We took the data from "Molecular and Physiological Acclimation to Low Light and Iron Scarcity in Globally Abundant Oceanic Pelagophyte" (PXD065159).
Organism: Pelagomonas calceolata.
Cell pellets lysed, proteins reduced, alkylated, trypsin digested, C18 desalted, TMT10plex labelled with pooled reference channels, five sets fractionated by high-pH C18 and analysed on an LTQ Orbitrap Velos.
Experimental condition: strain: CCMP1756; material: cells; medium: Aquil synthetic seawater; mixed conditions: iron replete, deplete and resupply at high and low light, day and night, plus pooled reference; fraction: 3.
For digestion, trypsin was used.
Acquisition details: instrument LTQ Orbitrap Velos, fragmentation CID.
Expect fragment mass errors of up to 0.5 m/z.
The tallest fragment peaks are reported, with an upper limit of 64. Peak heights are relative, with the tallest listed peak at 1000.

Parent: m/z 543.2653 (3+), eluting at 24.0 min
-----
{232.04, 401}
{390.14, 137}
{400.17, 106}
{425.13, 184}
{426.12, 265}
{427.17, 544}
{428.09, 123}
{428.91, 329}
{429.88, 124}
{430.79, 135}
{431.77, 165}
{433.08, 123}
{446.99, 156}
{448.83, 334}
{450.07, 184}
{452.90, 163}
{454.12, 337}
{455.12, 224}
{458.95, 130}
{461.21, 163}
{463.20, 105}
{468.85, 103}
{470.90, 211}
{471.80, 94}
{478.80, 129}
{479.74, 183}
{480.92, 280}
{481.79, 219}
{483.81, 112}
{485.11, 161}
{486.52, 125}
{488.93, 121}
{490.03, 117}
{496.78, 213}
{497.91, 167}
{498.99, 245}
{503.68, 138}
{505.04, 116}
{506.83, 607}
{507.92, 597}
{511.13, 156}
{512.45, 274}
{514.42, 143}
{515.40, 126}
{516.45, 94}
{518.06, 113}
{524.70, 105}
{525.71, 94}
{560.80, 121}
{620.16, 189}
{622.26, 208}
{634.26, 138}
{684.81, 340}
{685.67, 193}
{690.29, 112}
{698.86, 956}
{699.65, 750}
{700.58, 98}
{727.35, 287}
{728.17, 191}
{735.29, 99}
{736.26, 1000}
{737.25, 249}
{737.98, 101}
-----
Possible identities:
  [+229.1629]-C[+57.0215]ASTSNRNFEGR [almost certain]
PTMs: a TMT 6/10/11-plex tag on the N-terminus and carbamidomethylation on C1; Formula: C62[13C]4H107N22[15N]O23S; Theoretical neutral mass: 1626.7735 Da; Precursor error: +0.3 ppm; Protein match: 3-isopropylmalate dehydratase (PCAL00307_LOCUS10087, A0A7S4E7L2); Protein positions: 474-485; Measured neutral mass: 1626.774 Da
Annotated peaks:
mz,ion
736.26,b5
698.86,b10^2
232.04,y2
727.35,b11^2
737.25,b5 isotope
622.26,y5
461.21,b2
503.68,b7^2
634.26,b9^2
560.80,b8^2